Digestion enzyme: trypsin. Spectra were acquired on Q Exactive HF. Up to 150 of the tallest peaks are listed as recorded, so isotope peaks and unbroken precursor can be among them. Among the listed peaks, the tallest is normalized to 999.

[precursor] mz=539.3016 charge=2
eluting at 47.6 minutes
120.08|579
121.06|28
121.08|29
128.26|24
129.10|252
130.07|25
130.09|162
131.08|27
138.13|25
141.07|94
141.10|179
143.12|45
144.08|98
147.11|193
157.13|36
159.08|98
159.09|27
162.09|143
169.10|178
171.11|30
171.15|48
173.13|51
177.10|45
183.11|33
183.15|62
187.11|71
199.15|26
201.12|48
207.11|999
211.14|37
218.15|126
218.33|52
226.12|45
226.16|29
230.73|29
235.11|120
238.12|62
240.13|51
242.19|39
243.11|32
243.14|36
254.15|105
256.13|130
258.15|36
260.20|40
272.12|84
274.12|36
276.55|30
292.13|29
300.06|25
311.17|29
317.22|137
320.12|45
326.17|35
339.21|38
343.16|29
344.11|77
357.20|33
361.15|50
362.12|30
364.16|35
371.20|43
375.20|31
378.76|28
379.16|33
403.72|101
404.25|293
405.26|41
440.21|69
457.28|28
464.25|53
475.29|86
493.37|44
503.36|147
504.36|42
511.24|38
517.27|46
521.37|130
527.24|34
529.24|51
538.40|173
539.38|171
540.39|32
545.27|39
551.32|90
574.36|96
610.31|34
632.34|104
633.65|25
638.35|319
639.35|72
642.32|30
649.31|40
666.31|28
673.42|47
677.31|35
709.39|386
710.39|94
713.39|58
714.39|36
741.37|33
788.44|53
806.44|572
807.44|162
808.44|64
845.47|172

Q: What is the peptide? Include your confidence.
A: ASLPASFSGLK, probability 99%

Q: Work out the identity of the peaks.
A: 120.08 imm F, 806.44 y8, 709.39 y7, 638.35 y6, 404.25 y4, 129.10 y1-H2O, 147.11 y1, 130.09 y1-NH3, 807.44 y8 13C, 317.22 y3, 256.13 int(PAS), 254.15 b3-H2O, 403.72 y8(2+), 159.08 b2, 141.07 b2-H2O, 710.39 y7 13C, 551.32 y5, 639.35 y6 13C, 808.44 y8 13C2, 238.12 int(PAS-H2O), 240.13 int(SGL-H2O), 405.26 y4 13C, 260.20 y2, 242.19 y2-H2O, 258.15 int(SGL), 274.12 int(FSG-H2O), 379.16 int(SFSG), 292.13 int(FSG), 121.08 imm F 13C, 131.08 a2

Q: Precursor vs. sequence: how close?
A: Using the theoretical m/z of 539.3006, one obtains an error of +1.9 ppm.